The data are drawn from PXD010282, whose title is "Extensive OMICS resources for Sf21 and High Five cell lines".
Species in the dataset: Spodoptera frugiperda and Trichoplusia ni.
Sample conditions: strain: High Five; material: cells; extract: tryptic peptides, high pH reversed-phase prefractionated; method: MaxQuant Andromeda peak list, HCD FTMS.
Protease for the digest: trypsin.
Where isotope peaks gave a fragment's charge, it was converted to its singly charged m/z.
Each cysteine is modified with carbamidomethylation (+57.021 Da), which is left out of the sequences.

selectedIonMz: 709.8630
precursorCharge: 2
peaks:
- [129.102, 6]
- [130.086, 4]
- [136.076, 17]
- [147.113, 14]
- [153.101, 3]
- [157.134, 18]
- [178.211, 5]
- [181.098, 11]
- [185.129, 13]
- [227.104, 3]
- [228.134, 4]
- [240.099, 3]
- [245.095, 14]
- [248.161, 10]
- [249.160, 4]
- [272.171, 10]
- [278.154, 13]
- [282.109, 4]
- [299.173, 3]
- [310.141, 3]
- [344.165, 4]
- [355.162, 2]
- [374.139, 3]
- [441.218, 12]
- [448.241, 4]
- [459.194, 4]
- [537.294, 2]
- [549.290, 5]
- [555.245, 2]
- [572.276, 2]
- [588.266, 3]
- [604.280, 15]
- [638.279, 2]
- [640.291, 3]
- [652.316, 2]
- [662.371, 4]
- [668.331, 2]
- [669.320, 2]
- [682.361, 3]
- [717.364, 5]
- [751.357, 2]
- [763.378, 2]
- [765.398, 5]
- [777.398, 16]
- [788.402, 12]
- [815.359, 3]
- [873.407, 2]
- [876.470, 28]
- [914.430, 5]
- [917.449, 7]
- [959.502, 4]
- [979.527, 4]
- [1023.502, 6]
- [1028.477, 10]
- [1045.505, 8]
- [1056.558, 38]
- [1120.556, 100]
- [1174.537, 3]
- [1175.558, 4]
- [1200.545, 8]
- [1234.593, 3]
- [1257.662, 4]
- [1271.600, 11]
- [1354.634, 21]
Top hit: ALNPM[+15.9949]VDITAETK [confident, 99%]
Mods: oxidation on M5
Error: -0.6 ppm
Explained intensity: 55%
Bond coverage: 10 of 12
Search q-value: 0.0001
Protein: SUMO-activating enzyme subunit 1 (LOC113503216, A0A7E5WKQ0)
Location: 99-111
Measured neutral mass: 1417.711 Da
Order not fixed by the main ion series: A1-L2, A10-E11
Identified fragments: 1120.56 -> y10, 1056.56 -> y10-CH4SO, 876.47 -> y8, 157.13 -> a2, 777.40 -> y7, 147.11 -> y1, 245.10 -> internal PM[+15.9949], 185.13 -> b2, 248.16 -> y2, 129.10 -> y1-H2O, 1023.50 -> y9, 549.29 -> y5, 130.09 -> y1-NH3, 662.37 -> y6, 344.17 -> internal PM[+15.9949]V, 459.19 -> internal PM[+15.9949]VD, 228.13 -> internal LN, 959.50 -> y9-CH4SO, 448.24 -> y4, 299.17 -> b3, 1234.59 -> y11, 572.28 -> internal PM[+15.9949]VDI